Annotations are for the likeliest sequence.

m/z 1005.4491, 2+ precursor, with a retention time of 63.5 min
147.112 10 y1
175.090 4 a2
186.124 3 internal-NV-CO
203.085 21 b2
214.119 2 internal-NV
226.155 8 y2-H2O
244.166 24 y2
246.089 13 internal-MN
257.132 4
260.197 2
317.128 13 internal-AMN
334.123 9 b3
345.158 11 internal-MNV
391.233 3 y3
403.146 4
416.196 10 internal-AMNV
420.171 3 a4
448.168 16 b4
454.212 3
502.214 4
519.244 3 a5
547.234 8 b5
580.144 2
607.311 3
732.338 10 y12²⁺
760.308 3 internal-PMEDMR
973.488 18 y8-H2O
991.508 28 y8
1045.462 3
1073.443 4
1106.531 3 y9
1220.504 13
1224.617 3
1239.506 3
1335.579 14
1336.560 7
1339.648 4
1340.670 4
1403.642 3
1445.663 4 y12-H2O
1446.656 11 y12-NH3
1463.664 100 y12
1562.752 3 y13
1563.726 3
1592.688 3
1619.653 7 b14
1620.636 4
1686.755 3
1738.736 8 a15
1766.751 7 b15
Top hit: MAMNVPMEDMRSPEFPK
Estimated probability: 0.99
Modifications: none; Calculated mass: 2008.8879 Da; Backbone bonds with an ion: 9 of 16; Precursor neutral mass: 2008.884 Da; Order not shown by the fragments: M1-A2, P6-E8, M10-E14

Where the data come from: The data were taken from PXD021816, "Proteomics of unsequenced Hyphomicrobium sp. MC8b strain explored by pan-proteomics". The sample material stems from Hyphomicrobium sp. MC8b. Recorded for this sample: strain: MC8b; material: cells; medium: mineral minimal medium; time: exponential phase; genome: PRJEB40967. Protease: trypsin. Note that the instrument was Q Exactive HF.